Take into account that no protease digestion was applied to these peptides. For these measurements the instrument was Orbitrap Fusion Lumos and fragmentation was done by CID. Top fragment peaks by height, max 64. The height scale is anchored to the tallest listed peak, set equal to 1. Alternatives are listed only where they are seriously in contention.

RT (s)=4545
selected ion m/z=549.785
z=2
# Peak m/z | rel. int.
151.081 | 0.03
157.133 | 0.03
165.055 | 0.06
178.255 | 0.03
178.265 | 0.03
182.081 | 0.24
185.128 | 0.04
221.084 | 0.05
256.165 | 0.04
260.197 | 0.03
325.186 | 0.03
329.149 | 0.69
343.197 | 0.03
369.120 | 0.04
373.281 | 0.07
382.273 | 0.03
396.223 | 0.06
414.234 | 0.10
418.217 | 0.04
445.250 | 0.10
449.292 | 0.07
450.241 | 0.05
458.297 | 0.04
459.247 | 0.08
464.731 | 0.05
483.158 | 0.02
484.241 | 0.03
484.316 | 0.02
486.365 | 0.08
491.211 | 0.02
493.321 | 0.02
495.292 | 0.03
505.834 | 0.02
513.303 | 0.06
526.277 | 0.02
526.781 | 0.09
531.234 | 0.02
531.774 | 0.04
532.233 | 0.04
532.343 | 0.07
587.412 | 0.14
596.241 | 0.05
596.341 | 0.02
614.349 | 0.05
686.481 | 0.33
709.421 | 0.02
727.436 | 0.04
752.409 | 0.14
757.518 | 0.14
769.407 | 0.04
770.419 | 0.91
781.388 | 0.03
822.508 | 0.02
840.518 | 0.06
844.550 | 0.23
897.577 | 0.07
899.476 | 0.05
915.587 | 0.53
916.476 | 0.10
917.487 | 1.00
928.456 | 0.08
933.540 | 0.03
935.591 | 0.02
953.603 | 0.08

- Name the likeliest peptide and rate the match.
  GLFTHTIFY 99%

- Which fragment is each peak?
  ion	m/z
y(1)	182.08
y(2)	329.15
b(8)-H2O++	450.24
b(8)++	459.25
y(7)++	464.73
b(7)-H2O	752.41
b(7)	770.42
y(6)	781.39
b(8)-H2O	899.48
b(8)	917.49
y(7)	928.46

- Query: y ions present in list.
  y1, y2, y6 and y7.

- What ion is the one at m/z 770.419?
  Peak m/z 770.419 -> b(7): the first 7 residues (GLFTHTI), charge 1+.

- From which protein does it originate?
  Bifunctional heparan sulfate N-deacetylase/N-sulfotransferase 1 (NDST1, P52848), residues 487 to 495; the same sequence is also encoded elsewhere (other genes: 3).

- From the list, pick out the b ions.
  b7 and b8.